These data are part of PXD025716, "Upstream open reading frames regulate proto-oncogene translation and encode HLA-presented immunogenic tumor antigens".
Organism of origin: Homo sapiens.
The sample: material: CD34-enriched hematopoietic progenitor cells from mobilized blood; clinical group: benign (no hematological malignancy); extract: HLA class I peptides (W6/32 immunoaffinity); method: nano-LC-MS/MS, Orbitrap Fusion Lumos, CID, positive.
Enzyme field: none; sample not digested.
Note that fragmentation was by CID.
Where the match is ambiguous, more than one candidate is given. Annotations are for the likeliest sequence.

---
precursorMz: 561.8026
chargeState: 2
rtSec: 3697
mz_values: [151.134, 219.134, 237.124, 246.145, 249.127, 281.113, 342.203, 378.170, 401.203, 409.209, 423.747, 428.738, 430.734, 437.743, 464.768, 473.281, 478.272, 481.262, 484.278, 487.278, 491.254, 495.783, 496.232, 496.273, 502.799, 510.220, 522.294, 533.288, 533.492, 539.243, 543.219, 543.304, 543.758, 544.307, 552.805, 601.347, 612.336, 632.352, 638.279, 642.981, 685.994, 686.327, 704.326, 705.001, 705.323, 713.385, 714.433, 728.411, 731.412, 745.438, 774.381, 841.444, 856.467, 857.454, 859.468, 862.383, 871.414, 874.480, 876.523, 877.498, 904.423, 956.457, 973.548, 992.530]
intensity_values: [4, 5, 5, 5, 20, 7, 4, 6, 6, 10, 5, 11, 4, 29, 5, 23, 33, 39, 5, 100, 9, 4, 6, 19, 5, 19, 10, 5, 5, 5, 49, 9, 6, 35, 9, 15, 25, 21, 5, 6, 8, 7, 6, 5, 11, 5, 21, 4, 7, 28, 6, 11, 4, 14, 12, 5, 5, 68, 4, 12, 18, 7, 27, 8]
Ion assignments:
249.127 → y2+ +VM
378.170 → y3+ +E
491.254 → y4+ +L
533.288 → b4+
632.352 → b5+ +V
745.438 → b6+ +L
874.480 → b7+ +E
437.743 → b7++
973.548 → b8+ +V
487.278 → b8++
728.411 → b6-NH3+
856.467 → b7-H2O+
857.454 → b7-NH3+
428.738 → b7-H2O++
478.272 → b8-H2O++
342.203 → int. VLE
Peptide call: QRTFVLEVM
Reliability: very high, 99%
Modified residues: none
Monoisotopic mass: 1121.5903 Da
Error: +0.3 ppm
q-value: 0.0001
Order not fixed by the main ion series: Q1-F4
Likely co-fragmented peptide: QELLQTQDF [z=2] - y2+ 281.113, b4+ 484.278, y4+ 510.220, b5+ 612.336, y5+ 638.279, b6+ 713.385, b7+ 841.444